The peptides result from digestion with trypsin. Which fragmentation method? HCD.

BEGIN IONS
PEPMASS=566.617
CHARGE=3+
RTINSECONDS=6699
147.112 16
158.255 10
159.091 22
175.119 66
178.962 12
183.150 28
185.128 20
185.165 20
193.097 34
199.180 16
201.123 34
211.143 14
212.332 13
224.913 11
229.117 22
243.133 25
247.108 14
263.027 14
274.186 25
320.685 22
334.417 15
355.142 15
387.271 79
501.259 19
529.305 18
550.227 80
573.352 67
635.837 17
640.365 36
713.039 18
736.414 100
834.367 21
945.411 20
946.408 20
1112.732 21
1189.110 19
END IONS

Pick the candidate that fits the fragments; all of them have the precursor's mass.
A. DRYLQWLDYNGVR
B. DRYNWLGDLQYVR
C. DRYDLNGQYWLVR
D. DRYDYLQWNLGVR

Option: C; peptide: DRYDLNGQYWLVR.

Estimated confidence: very high, 99%
Labelled peaks: 159.091 (Imm-W) | 175.119 (y1) | 201.123 (DL-28 internal) | 229.117 (DL internal) | 274.186 (y2) | 387.271 (y3) | 550.227 (b4) | 573.352 (y4) | 736.414 (y5) | 834.367 (b7) | 945.411 (b8-17) | 946.408 (b8-17 iso1)